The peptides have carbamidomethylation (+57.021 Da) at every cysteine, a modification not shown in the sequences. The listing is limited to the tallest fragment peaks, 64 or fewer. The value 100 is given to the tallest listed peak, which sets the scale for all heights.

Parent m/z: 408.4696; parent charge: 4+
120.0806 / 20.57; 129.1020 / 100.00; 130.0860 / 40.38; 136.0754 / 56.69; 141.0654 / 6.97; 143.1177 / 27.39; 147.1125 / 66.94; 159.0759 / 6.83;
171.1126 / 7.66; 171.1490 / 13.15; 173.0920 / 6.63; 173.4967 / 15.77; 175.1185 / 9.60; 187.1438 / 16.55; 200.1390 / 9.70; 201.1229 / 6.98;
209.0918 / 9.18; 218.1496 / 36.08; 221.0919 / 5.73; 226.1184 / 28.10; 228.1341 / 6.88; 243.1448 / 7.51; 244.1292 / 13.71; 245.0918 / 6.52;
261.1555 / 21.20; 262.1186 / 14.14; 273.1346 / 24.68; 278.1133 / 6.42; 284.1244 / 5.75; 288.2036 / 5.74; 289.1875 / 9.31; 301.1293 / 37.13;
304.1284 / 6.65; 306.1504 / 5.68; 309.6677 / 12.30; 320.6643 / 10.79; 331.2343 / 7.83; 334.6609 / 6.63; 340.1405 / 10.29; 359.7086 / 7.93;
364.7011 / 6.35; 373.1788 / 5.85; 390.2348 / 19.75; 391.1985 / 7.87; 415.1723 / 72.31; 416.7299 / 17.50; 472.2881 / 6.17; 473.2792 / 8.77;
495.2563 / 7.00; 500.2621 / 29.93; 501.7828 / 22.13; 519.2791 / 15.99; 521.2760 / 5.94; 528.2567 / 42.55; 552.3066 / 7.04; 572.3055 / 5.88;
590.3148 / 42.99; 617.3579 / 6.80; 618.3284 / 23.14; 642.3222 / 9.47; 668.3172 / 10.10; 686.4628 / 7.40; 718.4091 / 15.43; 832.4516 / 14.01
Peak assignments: 129.1020: y1-H2O+, 130.0860: y1-NH3+, 136.0754: Imm-Y, 141.0654: internal TG-H2O, 143.1177: internal GL-CO, 147.1125: y1+, 159.0759: internal TG, 171.1126: internal GL, 173.0920: internal TA, 200.1390: y2-H2O+, 201.1229: y2-NH3+, 218.1496: y2+, 221.0919: internal YG, 226.1184: internal TAA-H2O, 228.1341: internal LN, 243.1448: internal NK, 244.1292: internal TAA, 273.1346: a2+, 278.1133: internal YGG, 289.1875: y3+, 301.1293: b2+, 306.1504: b6-H2O++, 334.6609: b7-H2O++, 340.1405: b3-H2O+, 359.7086: y7++, 390.2348: y4+, 391.1985: internal YGGL, 415.1723: b4+, 416.7299: y8++, 500.2621: a5+, 501.7828: y10++, 519.2791: y5+, 521.2760: b10++, 528.2567: b5+, 552.3066: y11++, 572.3055: y6-H2O+, 590.3148: y6+, 668.3172: b7-H2O+, 718.4091: y7+, 832.4516: y8+
Proposed peptides:
* HYGGLTGLNKAETAAK, secure, 99%
Modifications: none
Formula: C71H115N21O23
Calculated mass: 1629.8475 Da
Bond coverage: 12 of 15
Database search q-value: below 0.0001
Neutral mass: 1629.849 Da

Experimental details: In terms of species, the sample is from Mus musculus. Digestion: trypsin. Instrument used: Orbitrap Fusion Lumos. Fragmentation used: HCD.